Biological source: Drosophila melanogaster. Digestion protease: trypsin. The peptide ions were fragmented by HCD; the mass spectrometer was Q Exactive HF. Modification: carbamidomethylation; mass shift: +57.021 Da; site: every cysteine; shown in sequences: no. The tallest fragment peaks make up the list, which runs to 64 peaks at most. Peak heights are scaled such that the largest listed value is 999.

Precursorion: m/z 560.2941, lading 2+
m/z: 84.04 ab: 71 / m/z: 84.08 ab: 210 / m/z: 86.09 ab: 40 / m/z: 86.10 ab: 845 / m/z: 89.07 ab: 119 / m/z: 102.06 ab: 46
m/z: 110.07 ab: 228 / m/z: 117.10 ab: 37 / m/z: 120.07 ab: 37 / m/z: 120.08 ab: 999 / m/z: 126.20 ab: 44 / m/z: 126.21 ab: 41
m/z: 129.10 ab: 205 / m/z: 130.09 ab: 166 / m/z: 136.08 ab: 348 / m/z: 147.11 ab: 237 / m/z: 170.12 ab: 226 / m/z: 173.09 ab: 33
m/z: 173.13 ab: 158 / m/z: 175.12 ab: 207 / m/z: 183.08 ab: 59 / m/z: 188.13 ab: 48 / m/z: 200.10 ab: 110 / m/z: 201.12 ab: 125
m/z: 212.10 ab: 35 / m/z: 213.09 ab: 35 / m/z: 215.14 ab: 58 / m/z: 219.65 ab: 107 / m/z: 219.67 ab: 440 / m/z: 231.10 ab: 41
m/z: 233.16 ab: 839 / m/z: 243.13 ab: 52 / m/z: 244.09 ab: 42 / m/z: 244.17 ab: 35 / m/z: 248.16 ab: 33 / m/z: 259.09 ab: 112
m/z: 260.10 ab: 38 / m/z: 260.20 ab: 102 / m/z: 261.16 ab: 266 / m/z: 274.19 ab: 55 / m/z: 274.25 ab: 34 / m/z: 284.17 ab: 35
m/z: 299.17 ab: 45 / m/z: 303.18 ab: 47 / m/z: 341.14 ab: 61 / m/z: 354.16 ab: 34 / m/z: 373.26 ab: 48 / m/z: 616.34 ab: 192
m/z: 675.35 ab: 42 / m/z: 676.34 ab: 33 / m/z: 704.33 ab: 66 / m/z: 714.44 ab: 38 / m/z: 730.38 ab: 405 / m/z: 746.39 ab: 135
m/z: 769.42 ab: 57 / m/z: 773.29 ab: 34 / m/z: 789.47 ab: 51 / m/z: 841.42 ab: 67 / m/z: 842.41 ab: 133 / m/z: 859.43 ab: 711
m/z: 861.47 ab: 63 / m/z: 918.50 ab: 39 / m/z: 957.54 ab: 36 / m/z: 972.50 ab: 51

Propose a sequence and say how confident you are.
FLENGGEVVR
Confidence: 0.99

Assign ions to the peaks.
84.04 immonium E-H2O; 86.10 immonium L/I; 102.06 immonium E; 120.08 immonium F; 175.12 y1+; 215.14 int. LE-CO; 233.16 a2+; 243.13 int. LE; 244.09 int. EN; 261.16 b2+; 274.19 y2+; 373.26 y3+; 616.34 y6+; 730.38 y7+; 841.42 y8-H2O+; 842.41 y8-NH3+; 859.43 y8+; 972.50 y9+

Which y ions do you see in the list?
y1, y2, y3, y6, y7, y8 and y9.

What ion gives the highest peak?
The ion at m/z 120.08 is immonium F, corresponding to the immonium ion of phenylalanine.